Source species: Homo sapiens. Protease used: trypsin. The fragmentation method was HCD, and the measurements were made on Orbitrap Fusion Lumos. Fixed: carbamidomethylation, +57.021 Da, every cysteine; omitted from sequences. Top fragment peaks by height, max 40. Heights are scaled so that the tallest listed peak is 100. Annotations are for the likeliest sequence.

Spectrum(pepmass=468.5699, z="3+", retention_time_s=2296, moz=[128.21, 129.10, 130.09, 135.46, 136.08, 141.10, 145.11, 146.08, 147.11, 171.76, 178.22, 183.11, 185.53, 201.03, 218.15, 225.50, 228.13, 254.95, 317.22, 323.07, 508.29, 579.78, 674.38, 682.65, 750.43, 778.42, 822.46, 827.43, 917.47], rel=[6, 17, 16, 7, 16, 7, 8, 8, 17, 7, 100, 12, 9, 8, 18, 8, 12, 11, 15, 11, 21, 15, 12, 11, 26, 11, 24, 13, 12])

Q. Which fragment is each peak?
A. 218.15: y2; 129.10: y1-H2O; 147.11: y1; 130.09: y1-NH3; 317.22: y3; 579.78: y9-H2O²⁺; 917.47: y7; 228.13: b2; 674.38: y5

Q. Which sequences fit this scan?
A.
- LNQMDQDK(gg)VAK (very strong, 99%)

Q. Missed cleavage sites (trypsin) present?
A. The peptide contains none.

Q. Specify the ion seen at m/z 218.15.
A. It is y2 at m/z 218.15: the last 2 residues (AK), charge 1+.

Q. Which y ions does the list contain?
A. y1, y2, y3, y5 and y7.

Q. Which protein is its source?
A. DNA replication licensing factor MCM2 (MCM2, P49736), residues 735 to 745.